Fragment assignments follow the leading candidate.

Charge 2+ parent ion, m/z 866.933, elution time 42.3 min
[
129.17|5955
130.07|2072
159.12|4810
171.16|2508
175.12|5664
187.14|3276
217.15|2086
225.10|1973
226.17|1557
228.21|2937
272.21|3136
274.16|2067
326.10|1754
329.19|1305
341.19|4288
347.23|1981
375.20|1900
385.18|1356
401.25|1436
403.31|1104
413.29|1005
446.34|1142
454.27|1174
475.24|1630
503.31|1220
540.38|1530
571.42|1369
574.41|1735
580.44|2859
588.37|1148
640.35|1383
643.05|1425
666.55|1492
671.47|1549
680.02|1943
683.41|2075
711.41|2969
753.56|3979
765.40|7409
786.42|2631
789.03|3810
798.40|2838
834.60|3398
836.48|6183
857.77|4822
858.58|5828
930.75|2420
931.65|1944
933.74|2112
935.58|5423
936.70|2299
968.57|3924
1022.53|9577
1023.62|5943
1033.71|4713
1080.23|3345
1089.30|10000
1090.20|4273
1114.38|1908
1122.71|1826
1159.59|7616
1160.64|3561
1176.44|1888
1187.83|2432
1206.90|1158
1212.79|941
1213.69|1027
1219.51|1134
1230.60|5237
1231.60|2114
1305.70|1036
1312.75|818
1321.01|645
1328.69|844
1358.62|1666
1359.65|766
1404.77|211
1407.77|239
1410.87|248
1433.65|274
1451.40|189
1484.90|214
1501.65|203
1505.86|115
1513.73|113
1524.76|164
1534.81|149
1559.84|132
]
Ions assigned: {"175.12": "y1", "765.40": "y7", "836.48": "y8", "935.58": "y9", "1022.53": "y10", "1159.59": "y11", "580.44": "y11^2+", "1230.60": "y12", "1358.62": "y13", "680.02": "y13^2+", "1505.86": "y14", "753.56": "y14^2+", "789.03": "y15^2+", "228.21": "b3", "375.20": "b4", "503.31": "b5", "574.41": "b6", "711.41": "b7", "798.40": "b8", "968.57": "b10", "1122.71": "b12", "571.42": "y11-18^2+", "1559.84": "y15-17", "129.17": "a2", "347.23": "a4", "475.24": "a5", "683.41": "a7", "1328.69": "a14", "857.77": "prec-18^2+", "936.70": "y9 isotope", "1023.62": "y10 isotope", "1160.64": "y11 isotope", "1231.60": "y12 isotope", "1359.65": "y13 isotope"}
Top candidate: GVAFQAHSVAPGSFMAR
Certainty: confident, 99%
Modified residues: none
Share of listed intensity explained: 53%
Bonds covered: 11 of 16
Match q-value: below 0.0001
Protein's organism: Mus musculus

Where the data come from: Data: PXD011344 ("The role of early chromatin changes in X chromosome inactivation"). Derived from Mus musculus. The sample: strain: TX1072 female embryonic stem cell line or derived clone; material: embryonic stem cell nuclear extract; extract: anti-FLAG immunoprecipitation, on-bead digest. Proteins were cut into peptides with trypsin. Instrument: Orbitrap Fusion; fragmentation: HCD. Fragment tolerance: 0.5 m/z.